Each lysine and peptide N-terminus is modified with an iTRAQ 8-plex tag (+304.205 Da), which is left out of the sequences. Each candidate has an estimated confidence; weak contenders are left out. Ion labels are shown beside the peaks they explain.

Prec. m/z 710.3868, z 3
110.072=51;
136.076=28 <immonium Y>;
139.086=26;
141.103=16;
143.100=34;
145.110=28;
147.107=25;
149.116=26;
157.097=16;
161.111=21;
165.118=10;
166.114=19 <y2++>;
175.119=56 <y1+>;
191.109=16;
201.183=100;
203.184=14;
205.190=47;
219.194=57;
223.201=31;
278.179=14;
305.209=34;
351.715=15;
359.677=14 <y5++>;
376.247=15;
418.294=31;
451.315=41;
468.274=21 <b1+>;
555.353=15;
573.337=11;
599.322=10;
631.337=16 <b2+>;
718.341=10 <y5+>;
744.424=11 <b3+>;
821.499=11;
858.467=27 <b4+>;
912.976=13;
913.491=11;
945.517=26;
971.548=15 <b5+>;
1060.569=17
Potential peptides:
1) YYLNLVLIDEEERR (99%)
Modified residues: only the fixed ones; Molecular formula: C89[13C]7H153N24[15N]O29; Theoretical neutral mass: 2128.1471 Da; Precursor mass error: -4.0 ppm; Cleavages seen: 8 of 13; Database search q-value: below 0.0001

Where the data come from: The sample was obtained from Acanthochromis polyacanthus. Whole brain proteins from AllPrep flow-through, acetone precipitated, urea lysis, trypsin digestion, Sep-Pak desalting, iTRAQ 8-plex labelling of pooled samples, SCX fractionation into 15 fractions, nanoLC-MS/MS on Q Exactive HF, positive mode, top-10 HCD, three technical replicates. Recorded for this sample: material: whole brain; time: juvenile, 5 weeks old; extract: protein, tryptic peptides, SCX fractionated; mixed channels: control and elevated CO2 (short-term, long-term, inter-generational) for sensitive and tolerant parental phenotypes. Peptides were generated by digestion with trypsin. Recorded on Q Exactive HF.